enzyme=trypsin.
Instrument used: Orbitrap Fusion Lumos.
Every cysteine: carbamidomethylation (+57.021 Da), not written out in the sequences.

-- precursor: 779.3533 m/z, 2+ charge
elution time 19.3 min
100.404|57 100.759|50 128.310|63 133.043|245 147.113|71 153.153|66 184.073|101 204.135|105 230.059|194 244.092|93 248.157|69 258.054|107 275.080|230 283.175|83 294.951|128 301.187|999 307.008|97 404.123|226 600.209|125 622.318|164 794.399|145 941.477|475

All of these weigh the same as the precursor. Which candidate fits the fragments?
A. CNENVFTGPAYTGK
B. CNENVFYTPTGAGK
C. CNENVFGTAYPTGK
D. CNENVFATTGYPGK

D. b and y ions matched in the spectrum: 6 for A, 6 for B, 6 for C and 8 for D.

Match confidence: confident
Peak assignments: 133.043 = a(1); 147.113 = y(1); 204.135 = y(2); 244.092 = int(NE); 258.054 = b(2)-NH3; 275.080 = b(2); 283.175 = y(3)-H2O; 301.187 = y(3); 404.123 = b(3); 600.209 = b(5)-NH3; 622.318 = y(6); 794.399 = y(8); 941.477 = y(9)